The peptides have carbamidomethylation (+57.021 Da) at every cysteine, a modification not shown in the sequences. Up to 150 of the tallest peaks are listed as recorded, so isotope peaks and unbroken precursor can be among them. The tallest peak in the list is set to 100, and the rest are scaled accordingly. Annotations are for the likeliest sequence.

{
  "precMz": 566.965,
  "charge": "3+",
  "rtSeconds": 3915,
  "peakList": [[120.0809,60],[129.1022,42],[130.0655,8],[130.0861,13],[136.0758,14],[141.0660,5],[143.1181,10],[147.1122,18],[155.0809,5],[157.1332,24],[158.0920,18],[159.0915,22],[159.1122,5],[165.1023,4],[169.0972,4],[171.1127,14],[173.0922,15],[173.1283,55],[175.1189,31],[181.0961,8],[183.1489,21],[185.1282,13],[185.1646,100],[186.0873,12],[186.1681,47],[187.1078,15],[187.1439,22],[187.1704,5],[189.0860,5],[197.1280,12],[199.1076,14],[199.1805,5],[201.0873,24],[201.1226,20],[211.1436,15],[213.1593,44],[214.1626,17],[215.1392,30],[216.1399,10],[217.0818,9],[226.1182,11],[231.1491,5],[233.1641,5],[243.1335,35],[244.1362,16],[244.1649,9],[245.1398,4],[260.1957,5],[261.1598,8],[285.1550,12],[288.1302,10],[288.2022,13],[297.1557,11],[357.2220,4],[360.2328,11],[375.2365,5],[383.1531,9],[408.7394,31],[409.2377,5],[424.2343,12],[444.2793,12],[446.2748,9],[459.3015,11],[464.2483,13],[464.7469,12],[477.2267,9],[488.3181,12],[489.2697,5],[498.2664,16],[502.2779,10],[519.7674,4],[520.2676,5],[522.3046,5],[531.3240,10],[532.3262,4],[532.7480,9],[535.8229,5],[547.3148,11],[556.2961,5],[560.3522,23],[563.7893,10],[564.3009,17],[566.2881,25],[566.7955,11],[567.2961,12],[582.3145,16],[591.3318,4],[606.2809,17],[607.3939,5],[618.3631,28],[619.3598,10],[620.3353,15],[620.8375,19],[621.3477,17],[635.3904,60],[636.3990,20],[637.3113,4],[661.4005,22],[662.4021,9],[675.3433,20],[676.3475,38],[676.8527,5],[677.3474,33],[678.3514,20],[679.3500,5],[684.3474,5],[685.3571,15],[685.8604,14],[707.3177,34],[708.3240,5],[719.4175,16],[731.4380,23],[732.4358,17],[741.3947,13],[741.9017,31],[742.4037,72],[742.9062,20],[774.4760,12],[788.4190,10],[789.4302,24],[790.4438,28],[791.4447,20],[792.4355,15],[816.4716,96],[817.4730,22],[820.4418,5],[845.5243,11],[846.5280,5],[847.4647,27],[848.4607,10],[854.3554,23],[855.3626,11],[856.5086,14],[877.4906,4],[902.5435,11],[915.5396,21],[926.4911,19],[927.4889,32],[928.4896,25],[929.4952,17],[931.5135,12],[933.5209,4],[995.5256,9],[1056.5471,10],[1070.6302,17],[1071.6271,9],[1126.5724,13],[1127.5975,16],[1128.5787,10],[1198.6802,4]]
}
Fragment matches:
147.1122 y1
477.2267 y4
606.2809 y5
707.3177 y6
854.3554 y7
532.7480 y9 2+
375.2365 b3
488.3181 b4
635.3904 b5
845.5243 b7
547.3148 b9 2+
129.1022 y1-H2O
130.0861 y1-NH3
173.0922 y3-NH3 2+
211.1436 b2-NH3
357.2220 b3-H2O
618.3631 b5-NH3
607.3939 a5
120.0809 imm F
636.3990 b5 iso1
708.3240 y6 iso1
846.5280 b7 iso1
855.3626 y7 iso1
Call: KVFLFPLM(ox)TEDQSK, very strong
Formula: C78H123N17O23S
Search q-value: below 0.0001
Protein match: Uncharacterized protein (A0A7M7Q3P4)
Protein's organism: Nasonia vitripennis
Stretches of unproven order: K1-F3, P6-L7, D11-S13
Probably co-isolated: NAVTLTWVPGYVRPK, 3+, precursor 567.65. Ions: b2 186.0873, y2 244.1649, b3 285.1550, y6 719.4175, y7 816.4716, y8 915.5396

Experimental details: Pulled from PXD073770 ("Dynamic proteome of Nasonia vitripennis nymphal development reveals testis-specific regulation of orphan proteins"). The sample was taken from Nasonia vitripennis. Digestion of the proteins employed trypsin. Instrument of acquisition: Q Exactive HF.